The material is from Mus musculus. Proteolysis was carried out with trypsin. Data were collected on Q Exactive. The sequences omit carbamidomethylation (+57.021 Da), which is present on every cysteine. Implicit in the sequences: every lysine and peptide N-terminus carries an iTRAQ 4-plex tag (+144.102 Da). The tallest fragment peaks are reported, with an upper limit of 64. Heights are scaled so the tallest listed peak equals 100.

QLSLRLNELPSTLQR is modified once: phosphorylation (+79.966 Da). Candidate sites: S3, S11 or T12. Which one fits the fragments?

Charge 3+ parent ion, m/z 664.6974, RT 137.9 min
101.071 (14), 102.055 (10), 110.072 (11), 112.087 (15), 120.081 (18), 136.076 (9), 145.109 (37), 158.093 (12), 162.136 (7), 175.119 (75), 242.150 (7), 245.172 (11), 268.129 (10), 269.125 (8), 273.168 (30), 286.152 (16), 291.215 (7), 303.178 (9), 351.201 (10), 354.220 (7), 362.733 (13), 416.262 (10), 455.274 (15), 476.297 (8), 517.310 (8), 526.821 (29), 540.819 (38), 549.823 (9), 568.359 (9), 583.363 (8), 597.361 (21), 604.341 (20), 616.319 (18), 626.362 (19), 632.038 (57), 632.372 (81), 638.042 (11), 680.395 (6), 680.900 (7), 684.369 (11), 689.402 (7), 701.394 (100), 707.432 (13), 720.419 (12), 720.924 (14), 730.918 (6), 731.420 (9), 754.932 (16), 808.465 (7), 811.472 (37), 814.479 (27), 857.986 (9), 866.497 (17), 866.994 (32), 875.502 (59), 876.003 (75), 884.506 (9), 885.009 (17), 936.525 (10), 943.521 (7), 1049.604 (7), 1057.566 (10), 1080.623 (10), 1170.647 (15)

Modification site S3, peptide QLS(ph)LRLNELPSTLQR. Putting the modification on S3 matches y5 at 604.341, y6 at 701.394 and y7 at 814.479; putting it on S11 does not. A modification at S3 accounts for y5 at 604.341, y6 at 701.394 and y7 at 814.479, whereas one at T12 does not.

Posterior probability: 0.99
Fragment ions: 101.071 [imm(Q)]; 102.055 [imm(E)]; 112.087 [imm(R-NH3)]; 145.109 [cleaved tag]; 158.093 [y1-NH3]; 175.119 [y1]; 242.150 [internal LQ]; 245.172 [a1]; 273.168 [b1]; 286.152 [y2-NH3]; 303.178 [y2]; 351.201 [y6²⁺]; 362.733 [b5-H3PO4²⁺]; 416.262 [y3]; 455.274 [b3-H3PO4]; 476.297 [b7-H3PO4²⁺]; 517.310 [y4]; 540.819 [b8-H3PO4²⁺]; 568.359 [b4-H3PO4]; 597.361 [b9-H3PO4²⁺]; 604.341 [y5]; 632.038 [parent-H3PO4³⁺]; 632.372 [parent-H3PO4³⁺ M+1]; 684.369 [y6-NH3]; 689.402 [b11-H3PO4²⁺]; 701.394 [y6]; 720.419 [y12²⁺]; 720.924 [y12²⁺ M+1]; 754.932 [y13-H3PO4²⁺]; 811.472 [y14-H3PO4²⁺]; 814.479 [y7]; 943.521 [y8]; 1057.566 [y9]; 1080.623 [b8-H3PO4]; 1170.647 [y10]